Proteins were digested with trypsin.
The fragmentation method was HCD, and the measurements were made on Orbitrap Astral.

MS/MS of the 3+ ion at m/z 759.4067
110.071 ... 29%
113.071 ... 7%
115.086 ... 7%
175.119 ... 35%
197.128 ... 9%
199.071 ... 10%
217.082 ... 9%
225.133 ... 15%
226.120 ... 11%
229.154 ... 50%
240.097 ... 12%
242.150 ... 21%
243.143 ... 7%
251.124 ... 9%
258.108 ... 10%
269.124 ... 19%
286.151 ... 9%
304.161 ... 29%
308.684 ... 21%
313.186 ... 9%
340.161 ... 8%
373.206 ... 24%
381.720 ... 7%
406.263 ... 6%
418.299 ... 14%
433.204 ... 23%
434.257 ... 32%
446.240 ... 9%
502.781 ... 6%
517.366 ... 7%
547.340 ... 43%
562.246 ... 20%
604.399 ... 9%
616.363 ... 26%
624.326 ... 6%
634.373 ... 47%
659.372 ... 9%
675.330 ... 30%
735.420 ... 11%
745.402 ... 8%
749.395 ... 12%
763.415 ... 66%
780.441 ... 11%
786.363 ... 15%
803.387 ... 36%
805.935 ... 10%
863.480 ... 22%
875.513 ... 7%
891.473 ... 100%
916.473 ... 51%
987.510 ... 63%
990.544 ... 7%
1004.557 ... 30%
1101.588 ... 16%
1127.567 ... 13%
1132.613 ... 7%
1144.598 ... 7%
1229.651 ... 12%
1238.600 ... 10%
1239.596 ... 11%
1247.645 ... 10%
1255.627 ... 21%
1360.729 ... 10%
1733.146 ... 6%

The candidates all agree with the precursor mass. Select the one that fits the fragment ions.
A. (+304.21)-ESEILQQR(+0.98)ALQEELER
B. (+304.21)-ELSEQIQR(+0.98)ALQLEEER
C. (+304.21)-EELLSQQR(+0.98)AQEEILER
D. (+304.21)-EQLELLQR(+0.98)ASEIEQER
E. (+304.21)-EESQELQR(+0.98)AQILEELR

Answer: B

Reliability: 90%
Peaks accounted for: 175.119 y1, 304.161 y2, 433.204 y3, 562.246 y4, 675.330 y5, 803.387 y6, 916.473 y7, 987.510 y8, 1144.598 y9, 434.257 b1, 547.340 b2, 634.373 b3, 763.415 b4, 891.473 b5, 1004.557 b6, 1132.613 b7, 1360.729 b9, 286.151 y2-H2O, 786.363 y6-NH3, 1127.567 y9-NH3, 1255.627 y10-NH3, 616.363 b3-H2O, 745.402 b4-H2O, 406.263 a1, 735.420 a4, 863.480 a5, 199.071 internal-SE-H2O, 217.082 internal-SE, 240.097 internal-EQ-H2O, 242.150 internal-QI, 258.108 internal-EQ, 313.186 internal-ALQ